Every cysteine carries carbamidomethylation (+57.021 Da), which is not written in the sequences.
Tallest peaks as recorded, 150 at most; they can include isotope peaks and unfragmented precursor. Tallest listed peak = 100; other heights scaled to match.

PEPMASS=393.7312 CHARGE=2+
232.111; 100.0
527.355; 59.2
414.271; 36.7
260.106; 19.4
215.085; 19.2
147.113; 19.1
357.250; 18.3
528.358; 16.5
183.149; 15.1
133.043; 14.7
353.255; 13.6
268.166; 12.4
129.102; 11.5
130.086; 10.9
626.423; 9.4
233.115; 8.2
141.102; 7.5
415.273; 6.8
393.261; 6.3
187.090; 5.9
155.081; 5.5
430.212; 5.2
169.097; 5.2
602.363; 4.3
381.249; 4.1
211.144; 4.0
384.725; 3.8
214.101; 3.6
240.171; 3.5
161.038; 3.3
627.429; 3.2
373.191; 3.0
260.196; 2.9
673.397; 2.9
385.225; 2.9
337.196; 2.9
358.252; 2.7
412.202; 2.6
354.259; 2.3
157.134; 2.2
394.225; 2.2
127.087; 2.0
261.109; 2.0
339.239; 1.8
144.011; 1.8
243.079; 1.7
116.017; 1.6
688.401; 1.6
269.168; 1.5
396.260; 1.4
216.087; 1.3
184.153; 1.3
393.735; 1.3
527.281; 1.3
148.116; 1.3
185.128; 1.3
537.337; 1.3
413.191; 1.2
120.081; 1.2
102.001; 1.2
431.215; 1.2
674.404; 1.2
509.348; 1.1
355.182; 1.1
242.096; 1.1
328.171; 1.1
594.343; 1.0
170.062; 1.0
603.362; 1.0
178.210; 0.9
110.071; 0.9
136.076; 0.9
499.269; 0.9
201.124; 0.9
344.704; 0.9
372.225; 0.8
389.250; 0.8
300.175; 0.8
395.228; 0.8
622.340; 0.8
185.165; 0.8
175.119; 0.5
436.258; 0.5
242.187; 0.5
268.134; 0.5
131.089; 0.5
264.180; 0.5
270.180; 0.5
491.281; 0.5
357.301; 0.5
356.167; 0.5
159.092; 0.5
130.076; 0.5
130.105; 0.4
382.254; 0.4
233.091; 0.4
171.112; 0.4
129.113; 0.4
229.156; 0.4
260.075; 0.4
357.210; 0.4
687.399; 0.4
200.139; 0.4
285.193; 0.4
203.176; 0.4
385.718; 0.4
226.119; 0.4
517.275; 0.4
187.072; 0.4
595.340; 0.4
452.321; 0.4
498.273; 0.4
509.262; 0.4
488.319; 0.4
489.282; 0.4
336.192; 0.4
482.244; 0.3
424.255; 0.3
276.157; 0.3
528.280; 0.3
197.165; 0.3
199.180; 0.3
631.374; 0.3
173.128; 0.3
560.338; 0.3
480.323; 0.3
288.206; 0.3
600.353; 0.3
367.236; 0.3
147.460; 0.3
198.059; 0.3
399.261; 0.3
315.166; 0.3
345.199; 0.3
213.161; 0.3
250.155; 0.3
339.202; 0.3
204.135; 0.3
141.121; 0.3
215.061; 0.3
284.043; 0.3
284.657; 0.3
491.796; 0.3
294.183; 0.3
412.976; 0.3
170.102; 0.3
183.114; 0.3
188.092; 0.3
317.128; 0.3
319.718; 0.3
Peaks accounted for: 232.111 [a2] | 527.355 [y5] | 414.271 [y4] | 260.106 [b2] | 147.113 [y1] | 357.250 [y3] | 528.358 [y5 iso1] | 183.149 [int(PI-CO)] | 133.043 [a1] | 268.166 [int(LGP)] | 129.102 [y1-H2O] | 130.086 [y1-NH3] | 626.423 [y6] | 233.115 [a2 iso1] | 415.273 [y4 iso1] | 155.081 [int(GP)] | 430.212 [b4] | 381.249 [int(LGPI)] | 211.144 [int(PI)] | 384.725 [precursor-H2O²⁺] | 627.429 [y6 iso1] | 373.191 [b3] | 260.196 [y2] | 385.225 [precursor-H2O²⁺ iso1] | 358.252 [y3 iso1] | 412.202 [b4-H2O] | 127.087 [int(GP-CO)] | 261.109 [b2 iso1] | 339.239 [y3-H2O] | 269.168 [int(LGP) iso1] | 396.260 [y4-H2O] | 184.153 [int(PI-CO) iso1] | 148.116 [y1 iso1] | 431.215 [b4 iso1] | 355.182 [b3-H2O] | 242.096 [b2-H2O] | 622.340 [b6-H2O] | 185.165 [int(VL-CO)] | 242.187 [y2-H2O] | 131.089 [y1-NH3 iso1] | 264.180 [y5²⁺] | 270.180 [int(VLG)] | 382.254 [int(LGPI) iso1] | 171.112 [int(LG)] | 367.236 [int(VLGP)] | 345.199 [a3] | 213.161 [int(VL)]
Candidates:
#1 CVLGPIK - 0.99
Mods: only the fixed ones
Monoisotopic mass: 785.4469 Da
Precursor error: +1.1 ppm
Matched intensity: 75%
Residues whose order the peaks leave open: none

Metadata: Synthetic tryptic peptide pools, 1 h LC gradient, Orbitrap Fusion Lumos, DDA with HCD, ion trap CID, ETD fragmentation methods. The spectra were recorded with HCD fragmentation. These are synthetic peptides, not a digest.